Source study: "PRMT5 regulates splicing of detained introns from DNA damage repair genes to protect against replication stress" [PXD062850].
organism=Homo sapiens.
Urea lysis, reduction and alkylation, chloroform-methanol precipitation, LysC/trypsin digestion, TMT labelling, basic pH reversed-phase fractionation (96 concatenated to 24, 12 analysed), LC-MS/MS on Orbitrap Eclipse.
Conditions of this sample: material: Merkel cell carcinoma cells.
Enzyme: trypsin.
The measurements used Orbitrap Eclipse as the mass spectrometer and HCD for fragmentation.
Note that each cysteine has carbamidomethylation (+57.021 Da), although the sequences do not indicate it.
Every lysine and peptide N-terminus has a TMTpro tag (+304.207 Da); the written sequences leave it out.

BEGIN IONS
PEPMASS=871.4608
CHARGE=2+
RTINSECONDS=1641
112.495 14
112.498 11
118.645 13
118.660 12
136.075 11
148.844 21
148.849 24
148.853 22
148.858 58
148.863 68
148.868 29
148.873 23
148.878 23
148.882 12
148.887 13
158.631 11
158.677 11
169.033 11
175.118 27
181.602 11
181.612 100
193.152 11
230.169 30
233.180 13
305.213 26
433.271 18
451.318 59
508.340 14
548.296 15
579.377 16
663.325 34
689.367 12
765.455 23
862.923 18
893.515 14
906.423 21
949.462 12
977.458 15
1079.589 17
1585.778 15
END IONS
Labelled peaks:
451.32: y1
579.38: y2
765.46: y3
893.52: y5
1079.59: y6
433.27: b1
548.30: b2
663.33: b3
906.42: b5
977.46: b6
949.46: a6
305.21: cleaved tag
Match: QDDWGAWQK
ID confidence: 0.99
Next best: -
Mods: only the fixed ones
Molecular formula: C67[13C]14H118N16[15N]4O22
Mass error: -0.6 ppm
Intensity explained: 30%
From protein: Alpha-enolase (ENO1, P06733)
Residues whose order the peaks leave open: none